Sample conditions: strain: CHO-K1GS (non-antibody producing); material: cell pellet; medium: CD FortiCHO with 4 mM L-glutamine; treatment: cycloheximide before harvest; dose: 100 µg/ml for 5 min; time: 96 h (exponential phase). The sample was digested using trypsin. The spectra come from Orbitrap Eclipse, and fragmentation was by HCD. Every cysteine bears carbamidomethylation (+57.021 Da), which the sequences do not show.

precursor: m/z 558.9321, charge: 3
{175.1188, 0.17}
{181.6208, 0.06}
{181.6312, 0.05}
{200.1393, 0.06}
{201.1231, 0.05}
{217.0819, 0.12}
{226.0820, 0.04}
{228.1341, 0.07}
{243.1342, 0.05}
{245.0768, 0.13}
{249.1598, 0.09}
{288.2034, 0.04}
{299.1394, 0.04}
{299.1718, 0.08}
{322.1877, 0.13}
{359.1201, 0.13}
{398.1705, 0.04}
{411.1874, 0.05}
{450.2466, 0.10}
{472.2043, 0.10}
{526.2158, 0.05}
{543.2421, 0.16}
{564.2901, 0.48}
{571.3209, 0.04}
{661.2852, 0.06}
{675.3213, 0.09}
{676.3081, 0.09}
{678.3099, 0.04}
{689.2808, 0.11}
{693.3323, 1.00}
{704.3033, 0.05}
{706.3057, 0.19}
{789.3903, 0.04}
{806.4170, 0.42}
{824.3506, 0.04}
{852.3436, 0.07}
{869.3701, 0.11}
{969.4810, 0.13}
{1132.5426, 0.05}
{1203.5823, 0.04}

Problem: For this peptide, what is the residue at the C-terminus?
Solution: R = arginine.

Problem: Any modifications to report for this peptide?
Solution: No, nothing to report.

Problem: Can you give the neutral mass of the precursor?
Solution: Neutral mass: 1673.774 Da; formula: (m/z − 1.00728) × 3.

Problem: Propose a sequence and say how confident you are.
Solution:
1) DENLAYYIENQFR	0.99

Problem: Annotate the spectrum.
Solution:
- 175.1188: y_1+
- 322.1877: y_2+
- 450.2466: y_3+
- 564.2901: y_4+
- 693.3323: y_5+
- 806.4170: y_6+
- 969.4810: y_7+
- 1132.5426: y_8+
- 1203.5823: y_9+
- 245.0768: b_2+
- 359.1201: b_3+
- 472.2043: b_4+
- 543.2421: b_5+
- 706.3057: b_6+
- 869.3701: b_7+
- 675.3213: y_5-H2O+
- 676.3081: y_5-NH3+
- 789.3903: y_6-NH3+
- 526.2158: b_5-NH3+
- 689.2808: b_6-NH3+
- 852.3436: b_7-NH3+
- 217.0819: a_2+
- 678.3099: a_6+
- 200.1393: internal NL-CO
- 228.1341: internal NL
- 243.1342: internal IE
- 299.1718: internal NLA
- 398.1705: internal AYY

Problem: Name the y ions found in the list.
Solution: y1, y2, y3, y4, y5, y6, y7, y8 and y9.

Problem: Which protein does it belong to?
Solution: Transferrin receptor protein 1 (TFRC, Q07891), residues 159 to 171 (other genes whose proteins hold it: 3).